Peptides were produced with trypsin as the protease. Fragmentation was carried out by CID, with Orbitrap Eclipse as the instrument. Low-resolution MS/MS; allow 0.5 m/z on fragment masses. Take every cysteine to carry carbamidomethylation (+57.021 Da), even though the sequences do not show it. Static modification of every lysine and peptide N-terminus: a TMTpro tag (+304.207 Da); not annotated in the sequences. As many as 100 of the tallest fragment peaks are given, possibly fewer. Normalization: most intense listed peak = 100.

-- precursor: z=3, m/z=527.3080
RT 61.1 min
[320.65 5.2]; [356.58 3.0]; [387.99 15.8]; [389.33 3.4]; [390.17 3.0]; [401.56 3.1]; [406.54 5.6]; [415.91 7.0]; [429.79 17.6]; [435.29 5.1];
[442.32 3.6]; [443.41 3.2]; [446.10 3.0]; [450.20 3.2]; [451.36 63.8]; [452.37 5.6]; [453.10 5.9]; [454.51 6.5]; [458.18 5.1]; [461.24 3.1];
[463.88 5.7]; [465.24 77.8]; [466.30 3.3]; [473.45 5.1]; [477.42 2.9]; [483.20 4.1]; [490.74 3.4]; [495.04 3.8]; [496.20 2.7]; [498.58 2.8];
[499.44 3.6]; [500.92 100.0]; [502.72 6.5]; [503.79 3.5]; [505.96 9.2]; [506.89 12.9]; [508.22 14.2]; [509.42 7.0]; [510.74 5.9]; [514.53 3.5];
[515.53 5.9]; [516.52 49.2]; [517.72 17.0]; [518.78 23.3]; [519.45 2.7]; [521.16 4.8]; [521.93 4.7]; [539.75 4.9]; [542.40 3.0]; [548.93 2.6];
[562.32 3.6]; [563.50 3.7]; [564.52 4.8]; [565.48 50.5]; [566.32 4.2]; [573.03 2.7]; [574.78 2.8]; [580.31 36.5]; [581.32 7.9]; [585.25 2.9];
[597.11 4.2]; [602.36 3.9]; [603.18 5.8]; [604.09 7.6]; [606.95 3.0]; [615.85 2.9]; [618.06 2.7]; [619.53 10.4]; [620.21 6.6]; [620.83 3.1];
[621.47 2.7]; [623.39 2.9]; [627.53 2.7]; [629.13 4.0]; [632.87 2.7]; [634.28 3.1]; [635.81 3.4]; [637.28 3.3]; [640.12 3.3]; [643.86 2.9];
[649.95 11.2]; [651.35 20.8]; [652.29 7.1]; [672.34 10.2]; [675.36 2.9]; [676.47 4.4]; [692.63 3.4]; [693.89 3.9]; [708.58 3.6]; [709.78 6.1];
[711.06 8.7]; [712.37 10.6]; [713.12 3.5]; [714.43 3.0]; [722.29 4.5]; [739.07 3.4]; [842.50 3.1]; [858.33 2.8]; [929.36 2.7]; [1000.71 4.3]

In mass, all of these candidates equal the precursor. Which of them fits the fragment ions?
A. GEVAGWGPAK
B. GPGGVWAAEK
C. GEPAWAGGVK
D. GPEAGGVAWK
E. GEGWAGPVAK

B fits best. Matching b and y ions: 5 for A, 11 for B, 3 for C, 4 for D and 5 for E.

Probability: 0.99
Interpreted peaks: y1 451.36 | y2 580.31 | y3 651.35 | b5 672.34 | b6²⁺ 429.79 | b7²⁺ 465.24 | b8²⁺ 500.92 | b9²⁺ 565.48 | y1 13C 452.37 | y2 13C 581.32 | y3 13C 652.29